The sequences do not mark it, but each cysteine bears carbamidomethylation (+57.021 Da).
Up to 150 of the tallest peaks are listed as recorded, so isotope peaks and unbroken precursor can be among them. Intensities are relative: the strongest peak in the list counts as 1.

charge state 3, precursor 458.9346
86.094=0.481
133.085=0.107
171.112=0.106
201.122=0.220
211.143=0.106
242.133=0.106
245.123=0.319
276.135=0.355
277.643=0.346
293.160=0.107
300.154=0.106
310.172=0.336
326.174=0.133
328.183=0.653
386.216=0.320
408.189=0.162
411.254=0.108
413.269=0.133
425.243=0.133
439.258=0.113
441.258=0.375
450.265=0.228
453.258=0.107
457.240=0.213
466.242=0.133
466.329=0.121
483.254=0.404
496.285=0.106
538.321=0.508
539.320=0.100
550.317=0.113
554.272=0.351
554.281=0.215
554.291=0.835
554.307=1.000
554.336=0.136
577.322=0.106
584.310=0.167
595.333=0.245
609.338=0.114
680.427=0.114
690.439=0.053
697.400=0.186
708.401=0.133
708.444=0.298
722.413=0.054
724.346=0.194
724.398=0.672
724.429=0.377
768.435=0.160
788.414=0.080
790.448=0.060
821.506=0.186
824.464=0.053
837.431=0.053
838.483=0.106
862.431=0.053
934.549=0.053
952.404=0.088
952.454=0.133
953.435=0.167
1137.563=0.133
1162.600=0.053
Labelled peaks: y4 554.291 | y6 724.398 | b3 328.183 | b5 538.321 | imm L/I 86.094 | b4 441.258 | y2 310.172 | y3 457.240 | b8 821.506 | int(PFY) 408.189 | a4 413.269 | p-NH3^3+ 453.258 | b5 isotope 539.320 | y8 934.549
Best candidate: LVDLPLGLPFYK (99%)
Modified residues: none
Chemical formula: C69H107N13O16
Monoisotopic mass: 1373.7959 Da
Mass error: -10.1 ppm
Explained intensity: 36%
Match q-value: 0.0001
Source protein: E3 ubiquitin-protein ligase TRIP12 (TRIP12, Q14669)
Protein positions: 1713-1724
Species: Homo sapiens
Measured neutral mass: 1373.782 Da
Residues whose order the peaks leave open: L1-D3, G7-L8, Y11-K12

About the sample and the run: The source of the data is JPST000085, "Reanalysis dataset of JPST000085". Taxon: Homo sapiens. Sample details: strain: 585A1 induced pluripotent stem cell line; material: cells. Protease used: trypsin. The mass spectrometer used for acquisition was TripleTOF 5600.